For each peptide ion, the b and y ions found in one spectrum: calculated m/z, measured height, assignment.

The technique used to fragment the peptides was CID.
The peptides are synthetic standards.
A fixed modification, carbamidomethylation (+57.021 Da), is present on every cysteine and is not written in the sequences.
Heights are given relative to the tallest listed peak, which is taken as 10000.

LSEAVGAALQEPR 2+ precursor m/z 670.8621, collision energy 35
201.123,100 = b2
272.172,2400 = y2
330.166,100 = b3
392.719,100 = y7(2+)
401.203,3701 = b4
500.271,2500 = b5
506.283,100 = y10(2+)
529.273,3601 = y4
557.293,1801 = b6
570.804,4600 = y11(2+)
614.320,200 = y12(2+)
628.330,1700 = b7
642.357,4199 = y5
699.367,1801 = b8
713.394,3601 = y6
784.431,1899 = y7
812.451,2100 = b9
841.453,10000 = y8
940.510,4600 = b10
1011.558,600 = y10
1069.552,2300 = b11
1140.601,200 = y11

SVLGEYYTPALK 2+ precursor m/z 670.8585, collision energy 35
260.197,600 = y2
300.192,1400 = b3
331.234,100 = y3
357.213,400 = b4
428.287,4299 = y4
486.256,1500 = b5
492.755,200 = y8(2+)
521.266,100 = y9(2+)
529.334,2700 = y5
577.808,10000 = y10(2+)
627.342,600 = y11(2+)
649.319,2900 = b6

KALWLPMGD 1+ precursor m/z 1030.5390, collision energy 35
313.223,300 = b3
419.159,1400 = y4
499.303,1200 = b4
532.244,800 = y5
612.387,10000 = b5
709.440,300 = b6
718.323,300 = y6
831.407,200 = y7
840.480,1400 = b7
897.502,1899 = b8
902.444,200 = y8

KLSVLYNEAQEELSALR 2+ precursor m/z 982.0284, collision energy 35
288.203,300 = y2
329.218,300 = b3
359.240,700 = y3
428.287,600 = b4
446.272,2100 = y4
473.254,100 = y8(2+)
541.371,1500 = b5
559.356,2200 = y5
573.811,200 = b10(2+)
630.315,200 = y11(2+)
638.333,200 = b11(2+)
688.399,3101 = y6
702.854,400 = b12(2+)
704.434,2500 = b6
711.847,200 = y12(2+)
759.396,400 = b13(2+)
768.389,200 = y13(2+)
802.912,500 = b14(2+)
817.441,3701 = y7
818.477,1801 = b7
838.430,300 = b15(2+)
861.439,600 = y15(2+)
894.973,600 = b16(2+)
917.981,1200 = y16(2+)
945.500,4700 = y8
947.520,2800 = b8
1016.537,7798 = y9
1018.557,2000 = b9
1145.580,4099 = y10
1146.615,3401 = b10
1259.623,9600 = y11
1275.658,1300 = b11
1404.701,1400 = b12
1422.686,10000 = y12
1517.785,1500 = b13
1535.770,4700 = y13
1604.817,500 = b14
1634.838,1200 = y14
1675.854,600 = b15
1721.870,1801 = y15
1788.938,700 = b16
1834.954,400 = y16

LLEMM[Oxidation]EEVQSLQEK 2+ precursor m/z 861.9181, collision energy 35
276.155,814 = y2
356.218,1047 = b3
404.214,2325 = y3
487.258,1279 = b4
517.298,1860 = y4
604.330,10000 = y5
618.792,1511 = y10(2+)
634.294,4187 = b5
684.313,1744 = y11(2+)
732.389,9067 = y6
748.834,2908 = y12(2+)
763.336,1860 = b6
805.376,1279 = y13(2+)
831.457,5581 = y7
892.379,1628 = b7
960.500,3721 = y8
991.448,3604 = b8
1089.542,3953 = y9
1119.506,4302 = b9
1206.538,1163 = b10
1236.578,3838 = y10
1319.622,1395 = b11
1367.618,2559 = y11
1447.681,1279 = b12
1496.661,1279 = y12
1576.723,814 = b13

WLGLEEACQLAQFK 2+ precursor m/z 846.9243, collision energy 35
294.181,3201 = y2
300.171,1600 = b2
357.192,2300 = b3
422.240,3301 = y3
470.276,1200 = b4
493.277,7100 = y4
599.319,2100 = b5
606.361,3000 = y5
612.290,200 = y10(2+)
668.832,200 = y11(2+)
697.343,1300 = y12(2+)
728.361,1700 = b6
734.420,2800 = y6
753.885,1801 = y13(2+)
799.398,2400 = b7
894.450,7798 = y7
959.429,800 = b8
965.487,7598 = y8
1087.488,1600 = b9
1094.530,10000 = y9
1200.572,3799 = b10
1223.573,9302 = y10
1271.609,4199 = b11
1336.657,1300 = y11
1393.678,9502 = y12
1399.667,3799 = b12
1506.762,300 = y13
1546.736,1899 = b13

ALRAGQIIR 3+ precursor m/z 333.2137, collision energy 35
144.605,300 = y2(2+)
171.118,500 = b3(2+)
175.119,400 = y1
185.128,1200 = b2
201.147,900 = y3(2+)
235.148,300 = b5(2+)
265.176,200 = y4(2+)
288.203,3701 = y2
299.177,3000 = b6(2+)
341.230,1400 = b3
355.719,600 = b7(2+)
401.287,4299 = y3
407.256,10000 = y7(2+)
412.267,300 = b4
463.798,2100 = y8(2+)
469.288,400 = b5
529.346,100 = y4
597.347,1600 = b6
710.431,100 = b7

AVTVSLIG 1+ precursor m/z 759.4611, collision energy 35
371.229,225 = b4
389.239,112 = y4
458.261,225 = b5
488.308,225 = y5
571.345,4158 = b6
589.356,225 = y6
684.429,10000 = b7

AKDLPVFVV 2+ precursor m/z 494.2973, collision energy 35
200.139,300 = b2
217.155,800 = y2
364.223,600 = y3
386.224,600 = b7(2+)
428.250,3799 = b4
435.758,10000 = b8(2+)
463.292,200 = y4
525.303,200 = b5
560.344,3999 = y5
624.372,1000 = b6
771.440,2100 = b7
788.455,300 = y7
870.508,3000 = b8

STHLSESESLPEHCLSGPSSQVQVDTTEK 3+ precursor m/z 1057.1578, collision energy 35
326.146,698 = b3
377.203,349 = y3
410.706,349 = y7(2+)
439.230,1047 = b4
478.251,1628 = y4
479.709,349 = b9(2+)
524.269,349 = y9(2+)
526.262,698 = b5
593.278,1745 = y5
611.302,116 = y11(2+)
655.305,698 = b6
659.828,349 = y12(2+)
688.339,465 = y13(2+)
692.346,1279 = y6
731.855,465 = y14(2+)
742.337,698 = b7
788.397,233 = y15(2+)
797.844,814 = b14(2+)
820.405,2094 = y7
854.386,2442 = b15(2+)
868.412,465 = y16(2+)
871.379,1396 = b8
897.902,2325 = b16(2+)
919.473,1745 = y8
926.413,1745 = b17(2+)
936.941,3140 = y17(2+)
958.411,1279 = b9
974.939,233 = b18(2+)
1001.463,233 = y18(2+)
1018.455,931 = b19(2+)
1047.532,465 = y9
1049.989,465 = y19(2+)
1071.495,2558 = b10
1106.531,1861 = y20(2+)
1126.000,2094 = b21(2+)
1134.564,1047 = y10
1150.047,2675 = y21(2+)
1168.548,116 = b11
1175.534,2558 = b22(2+)
1221.596,465 = y11
1239.564,1978 = b23(2+)
1258.084,3373 = y23(2+)
1289.098,581 = b24(2+)
1297.591,581 = b12
1318.649,2209 = y12
1322.606,2325 = y24(2+)
1346.611,2442 = b25(2+)
1366.122,10000 = y25(2+)
1375.670,3257 = y13
1397.135,465 = b26(2+)
1422.664,3955 = y26(2+)
1434.650,349 = b13
1447.659,349 = b27(2+)
1462.702,2791 = y14
1491.193,116 = y27(2+)
1512.180,814 = b28(2+)
1575.786,814 = y15
1707.764,233 = b15
1735.817,581 = y16
1794.796,233 = b16